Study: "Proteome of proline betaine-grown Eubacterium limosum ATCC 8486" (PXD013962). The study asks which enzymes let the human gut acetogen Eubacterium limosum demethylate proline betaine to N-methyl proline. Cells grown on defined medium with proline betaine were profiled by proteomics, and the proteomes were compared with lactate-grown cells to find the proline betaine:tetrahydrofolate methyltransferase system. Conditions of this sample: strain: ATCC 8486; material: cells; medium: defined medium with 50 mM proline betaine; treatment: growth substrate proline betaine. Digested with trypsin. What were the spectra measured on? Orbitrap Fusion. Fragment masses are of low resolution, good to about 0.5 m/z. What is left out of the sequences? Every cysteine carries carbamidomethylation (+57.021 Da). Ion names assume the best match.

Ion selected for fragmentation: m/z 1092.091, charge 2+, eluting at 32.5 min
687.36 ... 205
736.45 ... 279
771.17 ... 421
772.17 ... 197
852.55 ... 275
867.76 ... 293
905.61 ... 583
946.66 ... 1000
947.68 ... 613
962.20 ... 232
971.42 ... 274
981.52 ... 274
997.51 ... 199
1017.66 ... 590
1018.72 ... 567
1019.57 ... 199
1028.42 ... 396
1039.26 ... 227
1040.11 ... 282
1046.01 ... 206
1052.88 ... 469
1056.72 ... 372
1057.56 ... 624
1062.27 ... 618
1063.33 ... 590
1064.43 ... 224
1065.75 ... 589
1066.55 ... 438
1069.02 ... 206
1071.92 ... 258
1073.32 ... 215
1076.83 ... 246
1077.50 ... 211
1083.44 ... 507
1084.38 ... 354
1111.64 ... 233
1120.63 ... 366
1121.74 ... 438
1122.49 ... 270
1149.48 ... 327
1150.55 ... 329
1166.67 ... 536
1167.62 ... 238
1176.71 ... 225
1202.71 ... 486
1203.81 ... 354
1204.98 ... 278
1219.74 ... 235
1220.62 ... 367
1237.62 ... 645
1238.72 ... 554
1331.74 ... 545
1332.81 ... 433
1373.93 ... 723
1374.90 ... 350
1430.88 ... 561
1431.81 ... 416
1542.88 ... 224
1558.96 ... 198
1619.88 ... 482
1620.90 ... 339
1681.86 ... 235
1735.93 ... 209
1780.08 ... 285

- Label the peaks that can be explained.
  y8	946.66
b11	1237.62
y8 isotope	947.68
y9	1017.66
y13	1430.88
b11 isotope	1238.72
y12	1331.74
b10	1166.67
precursor-H2O++	1083.44
y11	1202.71
y12 isotope	1332.81
y13 isotope	1431.81
y11 isotope	1203.81
y6 or b6-NH3	736.45
b7	852.55
b8	981.52
b10 isotope	1167.62
b11-H2O	1219.74
b15	1681.86
b9-H2O	1077.50
y14	1558.96

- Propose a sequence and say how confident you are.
  KIYGYQVENAAPLYAEILK
Conf.: secure
Alternative assignments: -

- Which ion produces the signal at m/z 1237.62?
  Ion: b11. m/z: 1237.62. Corresponds to the first 11 residues (KIYGYQVENAA), charge 1+.